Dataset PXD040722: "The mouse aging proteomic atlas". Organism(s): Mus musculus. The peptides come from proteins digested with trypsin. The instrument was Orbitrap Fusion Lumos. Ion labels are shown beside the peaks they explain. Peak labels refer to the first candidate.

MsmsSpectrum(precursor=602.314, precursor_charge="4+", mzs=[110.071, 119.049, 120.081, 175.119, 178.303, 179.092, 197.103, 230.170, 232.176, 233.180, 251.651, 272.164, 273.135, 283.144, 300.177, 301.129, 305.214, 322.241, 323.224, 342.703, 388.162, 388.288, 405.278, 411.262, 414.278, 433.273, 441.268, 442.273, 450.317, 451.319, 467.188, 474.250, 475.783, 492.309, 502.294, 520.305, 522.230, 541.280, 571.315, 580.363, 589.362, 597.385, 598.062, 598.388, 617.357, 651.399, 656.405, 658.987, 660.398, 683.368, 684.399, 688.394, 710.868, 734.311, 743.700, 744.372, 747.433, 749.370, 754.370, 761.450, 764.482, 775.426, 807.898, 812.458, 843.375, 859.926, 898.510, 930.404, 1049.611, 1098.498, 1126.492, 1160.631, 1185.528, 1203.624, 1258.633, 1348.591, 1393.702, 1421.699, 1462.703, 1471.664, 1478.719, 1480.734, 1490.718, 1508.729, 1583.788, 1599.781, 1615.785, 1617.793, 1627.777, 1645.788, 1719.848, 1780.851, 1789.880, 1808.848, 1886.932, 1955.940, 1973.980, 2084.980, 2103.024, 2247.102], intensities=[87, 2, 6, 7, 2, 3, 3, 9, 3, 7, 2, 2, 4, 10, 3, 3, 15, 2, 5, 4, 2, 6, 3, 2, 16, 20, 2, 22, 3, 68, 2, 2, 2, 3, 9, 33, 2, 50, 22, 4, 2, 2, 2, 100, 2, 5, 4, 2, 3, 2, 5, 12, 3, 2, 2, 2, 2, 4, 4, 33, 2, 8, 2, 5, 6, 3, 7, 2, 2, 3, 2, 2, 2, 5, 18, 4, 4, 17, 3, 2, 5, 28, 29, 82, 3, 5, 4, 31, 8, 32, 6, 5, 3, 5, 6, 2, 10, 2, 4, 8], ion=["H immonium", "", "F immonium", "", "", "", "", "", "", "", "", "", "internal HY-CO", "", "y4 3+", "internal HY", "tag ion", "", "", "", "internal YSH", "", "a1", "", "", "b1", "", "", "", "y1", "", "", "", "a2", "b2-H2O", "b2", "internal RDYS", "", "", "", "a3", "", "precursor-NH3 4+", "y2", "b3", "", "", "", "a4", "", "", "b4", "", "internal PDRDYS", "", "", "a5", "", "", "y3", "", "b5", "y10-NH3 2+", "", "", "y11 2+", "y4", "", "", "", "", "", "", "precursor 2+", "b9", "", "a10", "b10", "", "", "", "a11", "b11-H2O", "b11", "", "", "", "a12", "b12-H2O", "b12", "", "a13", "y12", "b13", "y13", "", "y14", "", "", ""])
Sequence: [TMTpro]-QSPASPDRDYSHYFK[TMTpro] (confidence 99%)
Chemical formula: C96[13C]14H162N24[15N]4O32
Calculated mass: 2405.2261 Da
Explained intensity: 71%
Backbone bonds with an ion: 11 of 14
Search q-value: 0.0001
From protein: Keratin, type I cytoskeletal 15 (Krt15, Q61414)
Protein's organism: Mus musculus
Precursor neutral mass: 2405.227 Da